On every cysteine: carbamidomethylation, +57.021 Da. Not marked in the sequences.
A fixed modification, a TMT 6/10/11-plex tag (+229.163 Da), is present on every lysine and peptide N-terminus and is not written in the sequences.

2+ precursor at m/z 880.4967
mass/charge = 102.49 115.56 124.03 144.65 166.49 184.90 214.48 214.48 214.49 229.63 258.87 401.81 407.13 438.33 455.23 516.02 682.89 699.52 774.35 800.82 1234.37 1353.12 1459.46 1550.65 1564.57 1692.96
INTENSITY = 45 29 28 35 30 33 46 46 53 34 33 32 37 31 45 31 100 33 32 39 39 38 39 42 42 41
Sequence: IAHPGDKQHPTT
Assignment confidence: 60%
Precursor neutral mass: 1758.979 Da
Assigned peaks: y4 = 455.23

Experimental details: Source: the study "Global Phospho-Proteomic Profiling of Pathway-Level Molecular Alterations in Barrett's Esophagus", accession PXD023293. Species: Homo sapiens. Proteins were subjected to digestion with trypsin. The instrument used was Q Exactive HF-X. Charge deconvolution was applied to those fragments whose charge was readable.